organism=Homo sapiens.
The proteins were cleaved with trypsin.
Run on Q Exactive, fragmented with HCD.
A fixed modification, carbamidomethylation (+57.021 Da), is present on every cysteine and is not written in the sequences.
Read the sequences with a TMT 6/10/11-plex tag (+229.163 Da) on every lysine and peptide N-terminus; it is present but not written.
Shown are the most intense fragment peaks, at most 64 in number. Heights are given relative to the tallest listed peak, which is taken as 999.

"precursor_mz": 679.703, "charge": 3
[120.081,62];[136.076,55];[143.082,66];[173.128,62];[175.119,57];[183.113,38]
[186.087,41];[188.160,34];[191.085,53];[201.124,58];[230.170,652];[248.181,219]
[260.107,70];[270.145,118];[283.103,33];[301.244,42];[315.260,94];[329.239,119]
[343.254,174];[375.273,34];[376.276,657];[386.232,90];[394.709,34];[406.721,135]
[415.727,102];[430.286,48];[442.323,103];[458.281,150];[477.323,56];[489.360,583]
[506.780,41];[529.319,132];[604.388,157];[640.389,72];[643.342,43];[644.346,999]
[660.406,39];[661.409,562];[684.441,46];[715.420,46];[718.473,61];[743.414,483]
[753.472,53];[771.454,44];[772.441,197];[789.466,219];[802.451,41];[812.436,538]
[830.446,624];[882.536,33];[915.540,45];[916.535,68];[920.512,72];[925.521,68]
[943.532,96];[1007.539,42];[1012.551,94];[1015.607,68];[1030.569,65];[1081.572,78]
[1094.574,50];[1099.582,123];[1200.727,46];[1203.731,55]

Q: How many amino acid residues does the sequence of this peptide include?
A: Residues: 15.

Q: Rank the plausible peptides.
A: {"VEADVSLSSMQGDLK": "near certain"}

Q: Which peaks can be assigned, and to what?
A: {"internal-SL-CO": 173.13, "internal-SL-H2O": 183.11, "internal-QG": 186.09, "internal-SL": 201.12, "cleaved tag": 230.17, "internal-MQ": 260.11, "a1": 301.24, "b1": 329.24, "y1": 376.28, "y5-H2O^2": 386.23, "a2": 430.29, "b2": 458.28, "y2": 489.36, "b3": 529.32, "y3": 604.39, "b4": 644.35, "y4": 661.41, "a5": 715.42, "b5": 743.41, "y5-H2O": 771.45, "y5-NH3": 772.44, "y5": 789.47, "a6": 802.45, "b6-H2O": 812.44, "b6": 830.45, "a7": 915.54, "y6": 920.51, "b7-H2O": 925.52, "b7": 943.53, "y7": 1007.54, "b8-H2O": 1012.55, "b8": 1030.57, "y8": 1094.57, "b9-H2O": 1099.58}

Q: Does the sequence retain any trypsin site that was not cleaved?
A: Zero missed sites.